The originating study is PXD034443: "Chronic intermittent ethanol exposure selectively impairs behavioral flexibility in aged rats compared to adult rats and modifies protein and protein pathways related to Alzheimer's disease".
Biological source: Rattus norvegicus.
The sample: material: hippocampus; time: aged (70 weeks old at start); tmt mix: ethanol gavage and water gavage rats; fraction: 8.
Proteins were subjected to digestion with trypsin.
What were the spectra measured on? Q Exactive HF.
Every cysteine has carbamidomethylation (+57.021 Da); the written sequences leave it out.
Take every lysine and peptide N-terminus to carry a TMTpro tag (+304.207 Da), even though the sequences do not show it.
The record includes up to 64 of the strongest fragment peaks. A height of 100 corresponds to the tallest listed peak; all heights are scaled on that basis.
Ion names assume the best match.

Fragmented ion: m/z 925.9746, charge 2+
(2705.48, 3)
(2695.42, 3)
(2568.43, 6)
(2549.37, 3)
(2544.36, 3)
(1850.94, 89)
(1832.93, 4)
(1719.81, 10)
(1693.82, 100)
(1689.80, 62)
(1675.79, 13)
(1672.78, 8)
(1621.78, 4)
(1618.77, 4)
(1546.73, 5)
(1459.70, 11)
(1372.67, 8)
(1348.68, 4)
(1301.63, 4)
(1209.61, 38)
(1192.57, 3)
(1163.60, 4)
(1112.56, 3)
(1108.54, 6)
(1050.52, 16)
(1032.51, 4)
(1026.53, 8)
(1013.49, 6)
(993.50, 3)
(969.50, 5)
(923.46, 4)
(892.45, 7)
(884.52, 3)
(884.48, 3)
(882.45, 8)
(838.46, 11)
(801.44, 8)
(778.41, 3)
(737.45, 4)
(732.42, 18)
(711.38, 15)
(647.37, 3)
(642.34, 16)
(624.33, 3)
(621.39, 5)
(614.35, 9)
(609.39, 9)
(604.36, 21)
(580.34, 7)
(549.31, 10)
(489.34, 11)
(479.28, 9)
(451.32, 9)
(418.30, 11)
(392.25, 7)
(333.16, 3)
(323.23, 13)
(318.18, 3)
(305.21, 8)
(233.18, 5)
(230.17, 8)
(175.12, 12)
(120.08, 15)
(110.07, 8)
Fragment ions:
| m/z | ion |
|---|---|
| 175.12 | y1 +R |
| 549.31 | y4 +FQV |
| 882.45 | y7 +GFE |
| 1013.49 | y8 +M |
| 1112.56 | y9 +V |
| 1209.61 | y10 +P |
| 1372.67 | y11 +Y |
| 1459.70 | y12 +S |
| 392.25 | b1 +S |
| 479.28 | b2 +S |
| 642.34 | b3 +Y |
| 838.46 | b5 +PV |
| 969.50 | b6 +M |
| 1026.53 | b7 +G |
| 1192.57 | y10-NH3 |
| 624.33 | b3-H2O |
| 614.35 | a3 |
| 1850.94 | precursor |
| 120.08 | imm F |
| 305.21 | tag ion |
Top candidate: SSYPVMGFEFQVR - 0.99
PTMs: only the fixed ones
Chemical formula: C79[13C]7H128N18[15N]2O23S
Calculated monoisotopic mass: 1849.9357 Da
Cleavages seen: 9 of 12
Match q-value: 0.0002
Protein match: WD repeat and FYVE domain-containing protein 1 (Wdfy1, A0A0G2K3L8)
Species: Rattus norvegicus